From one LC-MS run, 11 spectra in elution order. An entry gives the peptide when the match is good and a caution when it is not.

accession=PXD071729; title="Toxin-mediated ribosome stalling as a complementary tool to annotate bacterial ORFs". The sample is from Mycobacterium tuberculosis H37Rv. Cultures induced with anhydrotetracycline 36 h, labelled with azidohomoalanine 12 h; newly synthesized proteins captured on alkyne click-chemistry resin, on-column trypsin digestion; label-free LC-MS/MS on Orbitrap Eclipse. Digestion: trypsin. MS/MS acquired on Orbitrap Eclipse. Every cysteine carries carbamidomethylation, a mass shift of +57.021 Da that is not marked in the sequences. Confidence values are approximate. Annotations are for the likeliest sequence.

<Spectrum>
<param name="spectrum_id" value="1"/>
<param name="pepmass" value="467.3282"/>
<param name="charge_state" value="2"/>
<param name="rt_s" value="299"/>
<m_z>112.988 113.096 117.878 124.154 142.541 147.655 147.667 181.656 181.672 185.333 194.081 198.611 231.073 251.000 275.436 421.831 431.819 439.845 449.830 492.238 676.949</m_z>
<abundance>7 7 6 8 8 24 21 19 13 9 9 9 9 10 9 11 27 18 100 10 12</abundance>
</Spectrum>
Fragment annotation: nothing assigned
Suggested sequence: unassigned

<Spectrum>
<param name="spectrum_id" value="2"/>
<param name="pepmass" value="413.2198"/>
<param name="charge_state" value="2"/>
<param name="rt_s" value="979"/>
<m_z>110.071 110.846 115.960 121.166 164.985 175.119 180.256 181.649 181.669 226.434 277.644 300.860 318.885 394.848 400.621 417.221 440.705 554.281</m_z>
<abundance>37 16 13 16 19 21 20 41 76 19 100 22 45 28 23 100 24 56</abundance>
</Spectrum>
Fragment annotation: 175.119 (y1) | 417.221 (y4) | 554.281 (y5) | 277.644 (y5²⁺) | 110.071 (imm. H)
Suggested sequence: TGLHGANR
Est. probability: 0.75
Also possible: other (0.25)

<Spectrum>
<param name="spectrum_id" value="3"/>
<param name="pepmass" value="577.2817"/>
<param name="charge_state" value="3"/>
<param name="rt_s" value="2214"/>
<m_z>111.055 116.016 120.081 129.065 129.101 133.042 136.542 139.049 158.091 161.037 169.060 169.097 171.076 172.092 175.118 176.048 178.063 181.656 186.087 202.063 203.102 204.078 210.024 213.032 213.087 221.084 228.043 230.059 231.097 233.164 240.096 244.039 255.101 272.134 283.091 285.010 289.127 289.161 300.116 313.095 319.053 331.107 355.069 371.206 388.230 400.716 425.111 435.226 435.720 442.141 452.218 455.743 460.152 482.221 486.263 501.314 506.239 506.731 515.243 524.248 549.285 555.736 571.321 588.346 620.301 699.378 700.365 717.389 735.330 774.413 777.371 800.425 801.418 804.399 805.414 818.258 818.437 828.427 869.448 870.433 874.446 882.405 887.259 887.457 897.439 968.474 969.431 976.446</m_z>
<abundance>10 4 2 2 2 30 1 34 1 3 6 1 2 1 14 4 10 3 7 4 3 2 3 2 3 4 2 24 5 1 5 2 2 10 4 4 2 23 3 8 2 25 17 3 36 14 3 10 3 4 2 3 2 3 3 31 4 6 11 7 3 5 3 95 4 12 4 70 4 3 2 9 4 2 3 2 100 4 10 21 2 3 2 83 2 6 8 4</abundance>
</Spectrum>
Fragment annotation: nothing assigned
Suggested sequence: none found

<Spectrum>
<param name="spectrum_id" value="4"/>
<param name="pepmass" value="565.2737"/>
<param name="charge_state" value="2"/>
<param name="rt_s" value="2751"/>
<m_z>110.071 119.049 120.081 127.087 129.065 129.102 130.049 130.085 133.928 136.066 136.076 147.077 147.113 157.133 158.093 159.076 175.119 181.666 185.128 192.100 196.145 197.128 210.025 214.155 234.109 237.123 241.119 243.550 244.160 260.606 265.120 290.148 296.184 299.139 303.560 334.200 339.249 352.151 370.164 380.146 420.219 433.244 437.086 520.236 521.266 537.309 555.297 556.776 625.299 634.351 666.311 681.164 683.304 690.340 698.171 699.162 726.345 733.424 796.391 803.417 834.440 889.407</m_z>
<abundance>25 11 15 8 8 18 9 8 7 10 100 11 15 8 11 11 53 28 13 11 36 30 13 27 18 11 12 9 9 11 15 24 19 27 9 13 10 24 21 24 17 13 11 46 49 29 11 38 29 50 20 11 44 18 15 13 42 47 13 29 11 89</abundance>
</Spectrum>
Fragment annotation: nothing assigned
Suggested sequence: not identified

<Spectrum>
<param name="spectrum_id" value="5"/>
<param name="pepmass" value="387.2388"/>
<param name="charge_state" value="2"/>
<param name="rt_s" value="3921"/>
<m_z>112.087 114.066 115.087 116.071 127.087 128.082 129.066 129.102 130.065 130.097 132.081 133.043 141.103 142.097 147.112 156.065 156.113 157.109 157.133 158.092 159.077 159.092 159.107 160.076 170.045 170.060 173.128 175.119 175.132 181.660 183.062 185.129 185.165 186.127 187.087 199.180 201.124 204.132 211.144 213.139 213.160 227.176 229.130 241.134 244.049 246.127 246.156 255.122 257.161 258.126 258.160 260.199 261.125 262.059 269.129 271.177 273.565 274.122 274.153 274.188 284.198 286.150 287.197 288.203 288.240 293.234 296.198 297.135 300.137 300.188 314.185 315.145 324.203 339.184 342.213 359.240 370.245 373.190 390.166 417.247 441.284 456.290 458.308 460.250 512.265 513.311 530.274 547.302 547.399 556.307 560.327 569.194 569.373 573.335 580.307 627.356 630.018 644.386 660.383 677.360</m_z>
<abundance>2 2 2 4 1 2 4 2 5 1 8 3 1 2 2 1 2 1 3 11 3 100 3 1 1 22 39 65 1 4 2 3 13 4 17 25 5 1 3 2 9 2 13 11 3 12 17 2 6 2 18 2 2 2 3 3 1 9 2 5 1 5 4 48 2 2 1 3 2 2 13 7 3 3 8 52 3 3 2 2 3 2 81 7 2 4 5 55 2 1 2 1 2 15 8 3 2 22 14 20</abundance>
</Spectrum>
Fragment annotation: 175.119 (y1) | 288.203 (y2) | 359.240 (y3) | 547.302 (y5) | 274.153 (y5²⁺) | 660.383 (y6) | 227.176 (b2) | 284.198 (b3) | 157.109 (y1-H2O) | 158.092 (y1-NH3) | 271.177 (y2-NH3) | 342.213 (y3-NH3) | 530.274 (y5-NH3) | 199.180 (a2) | 373.190 (int(IGMA)) | 112.087 (imm. R-NH3)
Suggested sequence: LIGMALR
Est. probability: 0.80
Also possible: other (0.20)

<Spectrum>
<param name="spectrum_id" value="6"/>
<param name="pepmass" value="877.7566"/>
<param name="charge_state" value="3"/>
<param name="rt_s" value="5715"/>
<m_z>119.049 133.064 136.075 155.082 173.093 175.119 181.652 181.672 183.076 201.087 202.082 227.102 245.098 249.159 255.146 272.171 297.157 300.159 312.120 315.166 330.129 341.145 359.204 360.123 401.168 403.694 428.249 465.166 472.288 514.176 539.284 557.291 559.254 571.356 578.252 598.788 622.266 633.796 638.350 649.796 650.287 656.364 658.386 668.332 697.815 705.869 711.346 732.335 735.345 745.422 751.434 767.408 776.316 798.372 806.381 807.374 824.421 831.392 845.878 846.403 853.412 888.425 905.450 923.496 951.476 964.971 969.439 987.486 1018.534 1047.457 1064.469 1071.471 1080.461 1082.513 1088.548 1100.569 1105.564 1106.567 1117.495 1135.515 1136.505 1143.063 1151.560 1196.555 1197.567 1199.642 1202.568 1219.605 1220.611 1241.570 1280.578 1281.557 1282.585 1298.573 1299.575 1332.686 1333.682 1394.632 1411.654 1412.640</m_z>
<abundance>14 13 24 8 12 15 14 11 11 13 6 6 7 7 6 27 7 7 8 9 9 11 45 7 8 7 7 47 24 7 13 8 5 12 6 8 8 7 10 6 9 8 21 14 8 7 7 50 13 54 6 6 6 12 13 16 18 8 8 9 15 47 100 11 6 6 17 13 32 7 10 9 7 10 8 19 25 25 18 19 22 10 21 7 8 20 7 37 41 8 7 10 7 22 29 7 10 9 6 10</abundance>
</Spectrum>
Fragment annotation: nothing assigned
Suggested sequence: unidentified
Several fragments fit a peptide of similar m/z: EAEPGSDHQLAYINSLCSSVLSPR (3+, m/z 877.42): 175.119 (y1) | 201.087 (b2) | 272.171 (y2) | 330.129 (b3) | 359.204 (y3) | 472.288 (y4) | 571.356 (y5) | 658.386 (y6) | 745.422 (y7) | 905.450 (y8) | 1018.534 (y9) | 1064.469 (b10) | 1105.564 (y10) | 1219.605 (y11) | 1298.573 (b12) | 1332.686 (y12) | 1411.654 (b13)

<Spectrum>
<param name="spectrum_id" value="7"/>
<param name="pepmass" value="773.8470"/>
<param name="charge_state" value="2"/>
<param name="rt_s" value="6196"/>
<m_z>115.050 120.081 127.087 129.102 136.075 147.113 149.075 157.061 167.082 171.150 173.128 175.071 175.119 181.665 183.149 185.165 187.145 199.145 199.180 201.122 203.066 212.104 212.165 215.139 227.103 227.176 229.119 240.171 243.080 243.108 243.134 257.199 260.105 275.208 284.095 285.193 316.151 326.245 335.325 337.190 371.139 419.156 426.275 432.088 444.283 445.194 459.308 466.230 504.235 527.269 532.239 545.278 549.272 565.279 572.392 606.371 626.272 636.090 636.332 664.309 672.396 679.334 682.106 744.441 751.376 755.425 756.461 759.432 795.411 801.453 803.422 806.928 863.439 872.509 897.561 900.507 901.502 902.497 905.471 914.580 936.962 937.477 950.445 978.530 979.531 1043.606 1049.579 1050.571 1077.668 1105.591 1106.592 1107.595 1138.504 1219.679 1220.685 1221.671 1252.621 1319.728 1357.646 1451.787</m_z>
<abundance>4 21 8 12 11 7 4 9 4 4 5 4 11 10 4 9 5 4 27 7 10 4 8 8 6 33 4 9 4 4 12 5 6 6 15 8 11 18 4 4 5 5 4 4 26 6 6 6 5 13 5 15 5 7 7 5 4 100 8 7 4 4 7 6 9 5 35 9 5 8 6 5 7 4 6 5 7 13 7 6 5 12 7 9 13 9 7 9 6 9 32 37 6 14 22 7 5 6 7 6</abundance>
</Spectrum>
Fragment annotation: nothing assigned
Suggested sequence: unknown

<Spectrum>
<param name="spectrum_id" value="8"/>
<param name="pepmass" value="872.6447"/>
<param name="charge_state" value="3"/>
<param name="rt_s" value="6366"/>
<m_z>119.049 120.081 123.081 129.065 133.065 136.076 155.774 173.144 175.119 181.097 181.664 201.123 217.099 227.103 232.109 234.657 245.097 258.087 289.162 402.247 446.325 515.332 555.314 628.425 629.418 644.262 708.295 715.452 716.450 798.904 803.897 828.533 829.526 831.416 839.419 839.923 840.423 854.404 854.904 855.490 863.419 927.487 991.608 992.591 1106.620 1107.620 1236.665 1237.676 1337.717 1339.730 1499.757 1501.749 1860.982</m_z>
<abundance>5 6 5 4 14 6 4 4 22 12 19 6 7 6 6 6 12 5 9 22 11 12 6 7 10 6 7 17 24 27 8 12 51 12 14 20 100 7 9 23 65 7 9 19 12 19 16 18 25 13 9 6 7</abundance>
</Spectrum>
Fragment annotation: nothing assigned
Suggested sequence: not identified

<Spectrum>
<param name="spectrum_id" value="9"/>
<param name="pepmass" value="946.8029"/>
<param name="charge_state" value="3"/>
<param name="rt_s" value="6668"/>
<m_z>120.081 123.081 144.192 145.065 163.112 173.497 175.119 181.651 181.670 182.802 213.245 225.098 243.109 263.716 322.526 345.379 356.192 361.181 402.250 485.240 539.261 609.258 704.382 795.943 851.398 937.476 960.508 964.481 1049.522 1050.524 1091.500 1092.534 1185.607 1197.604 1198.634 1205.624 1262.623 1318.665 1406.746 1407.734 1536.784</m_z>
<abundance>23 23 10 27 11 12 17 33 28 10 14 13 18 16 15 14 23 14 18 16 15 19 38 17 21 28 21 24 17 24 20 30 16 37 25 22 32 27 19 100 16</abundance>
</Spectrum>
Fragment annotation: nothing assigned
Suggested sequence: no reliable match

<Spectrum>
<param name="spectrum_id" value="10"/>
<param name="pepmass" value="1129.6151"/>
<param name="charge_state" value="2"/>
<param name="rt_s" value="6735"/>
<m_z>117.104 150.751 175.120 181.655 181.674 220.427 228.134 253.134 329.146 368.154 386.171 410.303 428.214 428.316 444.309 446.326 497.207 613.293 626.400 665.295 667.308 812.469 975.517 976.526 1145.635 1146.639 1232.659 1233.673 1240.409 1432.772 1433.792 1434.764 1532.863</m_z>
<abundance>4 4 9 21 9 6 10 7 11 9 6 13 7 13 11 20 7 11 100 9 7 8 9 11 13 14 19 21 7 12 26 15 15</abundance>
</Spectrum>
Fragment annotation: nothing assigned
Suggested sequence: unknown
Several fragments fit a peptide of similar m/z: VQEAGAGIVSLSGLYADPLGALR (2+, m/z 1129.11): 175.120 (y1) | 228.134 (b2) | 428.214 (b4) | 613.293 (b7) | 626.400 (y6) | 1145.635 (y11) | 1232.659 (y12) | 1432.772 (y14)

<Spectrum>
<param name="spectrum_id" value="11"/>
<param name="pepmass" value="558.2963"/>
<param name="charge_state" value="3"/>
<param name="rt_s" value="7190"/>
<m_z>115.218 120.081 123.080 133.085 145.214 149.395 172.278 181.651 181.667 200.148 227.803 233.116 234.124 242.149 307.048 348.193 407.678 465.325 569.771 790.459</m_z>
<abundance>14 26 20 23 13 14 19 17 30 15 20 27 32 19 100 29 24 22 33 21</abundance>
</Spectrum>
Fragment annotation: nothing assigned
Suggested sequence: no peptide assigned